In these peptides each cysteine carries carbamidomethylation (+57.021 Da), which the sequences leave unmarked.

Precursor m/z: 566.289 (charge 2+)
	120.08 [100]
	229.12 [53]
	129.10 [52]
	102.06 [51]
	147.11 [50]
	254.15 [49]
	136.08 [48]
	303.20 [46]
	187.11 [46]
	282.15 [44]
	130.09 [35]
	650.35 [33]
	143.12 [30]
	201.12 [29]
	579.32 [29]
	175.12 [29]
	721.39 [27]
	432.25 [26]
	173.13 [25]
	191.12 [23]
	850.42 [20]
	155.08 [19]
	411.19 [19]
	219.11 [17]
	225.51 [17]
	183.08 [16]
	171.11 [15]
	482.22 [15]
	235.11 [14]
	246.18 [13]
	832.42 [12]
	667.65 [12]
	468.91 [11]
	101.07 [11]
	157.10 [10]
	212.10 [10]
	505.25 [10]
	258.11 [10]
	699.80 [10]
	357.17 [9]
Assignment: (pyro)-QAVEAAFEGVK
Estimated probability: 0.99
Could also be: none
Molecular formula: C51H78N12O17; Bond coverage: 9 of 10; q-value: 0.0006; Measured neutral mass: 1130.563 Da; Stretches of unproven order: Q1-A2
Assigned peaks: immonium F (120.08); int(VE) (229.12); y1-H2O (129.10); immonium E (102.06); y1 (147.11); a3 (254.15); y3 (303.20); b3 (282.15); y1-NH3 (130.09); y6 (650.35); int(AV-CO) (143.12); int(VE-CO) (201.12); y5 (579.32); y7 (721.39); y4 (432.25); int(AF-CO) (191.12); a2 (155.08); b4 (411.19); int(AF) (219.11); b2 (183.08); int(AV) (171.11); b5 (482.22); y2 (246.18); y8-H2O (832.42); immonium Q (101.07); int(GV) (157.10)

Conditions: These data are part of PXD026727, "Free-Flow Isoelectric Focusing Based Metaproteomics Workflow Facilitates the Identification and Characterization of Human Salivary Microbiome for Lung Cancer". Saliva pellets cleaned by differential centrifugation and 5 µm filtration, FFIEF fractionated into 8 pooled fractions, SDS/urea lysis, FASP trypsin digestion; EASY-nLC 1000 with Q Exactive Plus, 120 min gradient, positive mode, top-20 DDA. Enzyme used for proteolysis: trypsin. Acquisition: HCD on Q Exactive Plus.